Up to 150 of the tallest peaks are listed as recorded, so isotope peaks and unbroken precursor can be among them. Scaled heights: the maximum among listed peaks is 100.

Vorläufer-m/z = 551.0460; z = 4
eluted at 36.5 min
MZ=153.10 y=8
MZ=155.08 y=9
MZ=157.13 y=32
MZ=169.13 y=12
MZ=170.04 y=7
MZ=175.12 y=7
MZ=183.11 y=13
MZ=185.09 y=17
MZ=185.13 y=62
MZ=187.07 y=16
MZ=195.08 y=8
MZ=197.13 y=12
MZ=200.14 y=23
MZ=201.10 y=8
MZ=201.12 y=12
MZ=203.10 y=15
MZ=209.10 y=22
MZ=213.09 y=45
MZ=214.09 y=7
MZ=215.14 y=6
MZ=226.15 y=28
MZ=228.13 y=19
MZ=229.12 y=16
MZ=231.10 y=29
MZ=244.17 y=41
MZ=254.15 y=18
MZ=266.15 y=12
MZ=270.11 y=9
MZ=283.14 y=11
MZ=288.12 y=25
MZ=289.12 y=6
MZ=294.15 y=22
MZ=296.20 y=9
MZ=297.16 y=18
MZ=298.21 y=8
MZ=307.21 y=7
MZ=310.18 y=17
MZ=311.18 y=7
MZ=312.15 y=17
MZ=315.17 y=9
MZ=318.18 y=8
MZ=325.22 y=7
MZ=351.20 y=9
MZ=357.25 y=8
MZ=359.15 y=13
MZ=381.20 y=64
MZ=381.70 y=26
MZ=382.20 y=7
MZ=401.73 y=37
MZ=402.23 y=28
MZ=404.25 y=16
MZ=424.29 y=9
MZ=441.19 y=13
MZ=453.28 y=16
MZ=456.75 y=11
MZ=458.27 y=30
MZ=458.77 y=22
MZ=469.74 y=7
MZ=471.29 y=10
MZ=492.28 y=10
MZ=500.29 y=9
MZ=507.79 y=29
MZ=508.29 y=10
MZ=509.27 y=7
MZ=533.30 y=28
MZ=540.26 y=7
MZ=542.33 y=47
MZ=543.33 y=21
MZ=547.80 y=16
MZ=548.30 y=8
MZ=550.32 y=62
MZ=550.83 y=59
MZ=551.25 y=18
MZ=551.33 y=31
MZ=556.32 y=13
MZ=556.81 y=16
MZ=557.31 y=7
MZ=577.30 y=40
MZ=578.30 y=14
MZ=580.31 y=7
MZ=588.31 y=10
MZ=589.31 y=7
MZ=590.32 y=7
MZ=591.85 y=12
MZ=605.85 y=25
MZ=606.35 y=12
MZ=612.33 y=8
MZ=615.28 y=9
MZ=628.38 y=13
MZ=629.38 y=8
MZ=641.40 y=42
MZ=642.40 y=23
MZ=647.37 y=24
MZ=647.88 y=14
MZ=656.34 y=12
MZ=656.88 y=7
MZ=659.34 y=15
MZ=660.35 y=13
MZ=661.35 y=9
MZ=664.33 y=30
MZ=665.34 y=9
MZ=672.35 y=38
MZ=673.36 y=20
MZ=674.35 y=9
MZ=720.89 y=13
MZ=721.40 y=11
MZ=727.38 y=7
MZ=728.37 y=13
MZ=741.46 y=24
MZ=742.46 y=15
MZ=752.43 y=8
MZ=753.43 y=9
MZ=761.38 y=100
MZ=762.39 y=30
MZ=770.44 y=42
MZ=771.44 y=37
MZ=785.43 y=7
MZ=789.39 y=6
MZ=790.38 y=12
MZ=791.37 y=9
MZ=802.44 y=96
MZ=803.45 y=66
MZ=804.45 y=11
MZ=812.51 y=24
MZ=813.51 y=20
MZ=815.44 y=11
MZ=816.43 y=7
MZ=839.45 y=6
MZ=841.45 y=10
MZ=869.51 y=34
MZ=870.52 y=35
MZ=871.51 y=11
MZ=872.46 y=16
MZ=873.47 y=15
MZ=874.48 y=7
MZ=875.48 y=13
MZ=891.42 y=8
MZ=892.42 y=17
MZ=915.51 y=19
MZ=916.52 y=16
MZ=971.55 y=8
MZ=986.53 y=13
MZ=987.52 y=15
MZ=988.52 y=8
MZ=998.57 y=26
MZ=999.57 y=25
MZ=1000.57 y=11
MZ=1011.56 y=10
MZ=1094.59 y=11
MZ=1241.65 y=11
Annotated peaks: 404.25 (y4), 533.30 (y5), 664.33 (y6), 761.38 (y7), 381.20 (y7^2), 200.14 (b2), 453.28 (b5), 507.79 (b9^2), 556.32 (b10^2), 605.85 (b11^2), 720.89 (b13^2), 183.11 (b2-NH3), 1094.59 (b10-NH3), 547.80 (b10-NH3^2), 647.37 (b12-H2O^2), 254.15 (internal PGV), 615.28 (internal PMQ[+0.9840]SGI), 381.70 (y7^2 isotope), 382.20 (y7^2 2nd isotope), 508.29 (b9^2 isotope), 548.30 (b10-NH3^2 isotope), 556.81 (b10^2 isotope), 557.31 (b10^2 2nd isotope), 606.35 (b11^2 isotope), 647.88 (b12-H2O^2 isotope), 665.34 (y6 isotope), 721.40 (b13^2 isotope), 762.39 (y7 isotope)
Assignment: KAPGVIYREPVTEPMQ[+0.9840]SGIK
Probability: 0.90
Modified residues: deamidation on Q16 | Molecular formula: C98H161N25O30S | Calculated monoisotopic mass: 2200.1562 Da | Precursor error: -0.6 ppm | Intensity explained: 22% | Bond coverage: 9 of 19 | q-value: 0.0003

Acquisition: Species sampled: Maribacter sp. MAR_2009_72. Sample conditions: strain: MAR_2009_72 (DSM 29384); material: cells; medium: HaHa_100V with 0.3 g/L casamino acids; treatment: galactose; dose: 2 g/L; time: harvest at OD600 0.25. Digestion enzyme: trypsin. Instrument: Q Exactive HF; fragmentation: HCD.